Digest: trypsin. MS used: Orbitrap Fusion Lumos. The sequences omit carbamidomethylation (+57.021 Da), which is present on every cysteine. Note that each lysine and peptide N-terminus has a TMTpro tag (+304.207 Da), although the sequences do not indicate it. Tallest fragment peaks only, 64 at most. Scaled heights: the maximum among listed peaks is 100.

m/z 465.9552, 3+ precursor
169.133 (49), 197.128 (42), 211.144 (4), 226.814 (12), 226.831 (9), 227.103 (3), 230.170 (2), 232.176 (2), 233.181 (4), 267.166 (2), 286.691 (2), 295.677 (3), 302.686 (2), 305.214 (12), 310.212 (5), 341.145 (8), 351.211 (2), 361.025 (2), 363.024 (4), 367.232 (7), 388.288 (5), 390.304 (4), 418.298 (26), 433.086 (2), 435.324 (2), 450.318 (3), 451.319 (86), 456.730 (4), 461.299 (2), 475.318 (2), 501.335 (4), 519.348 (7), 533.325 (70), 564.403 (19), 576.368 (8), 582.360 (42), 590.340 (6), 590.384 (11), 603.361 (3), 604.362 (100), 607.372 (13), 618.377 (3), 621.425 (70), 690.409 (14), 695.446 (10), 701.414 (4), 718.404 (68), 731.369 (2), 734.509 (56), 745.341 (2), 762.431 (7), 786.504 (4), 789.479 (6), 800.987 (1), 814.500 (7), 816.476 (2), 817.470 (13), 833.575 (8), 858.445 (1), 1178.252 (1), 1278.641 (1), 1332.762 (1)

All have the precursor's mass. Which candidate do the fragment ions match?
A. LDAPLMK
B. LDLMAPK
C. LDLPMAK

Answer A: LDAPLMK. How many b and y ions does each candidate match? 8 for A, 4 for B and 3 for C.

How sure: very high
Peak labels: 211.144 (internal-PL), 305.214 (cleaved tag), 390.304 (a1), 418.298 (b1), 451.319 (y1), 533.325 (b2), 576.368 (a3), 582.360 (y2), 604.362 (b3), 695.446 (y3), 701.414 (b4), 786.504 (a5), 814.500 (b5)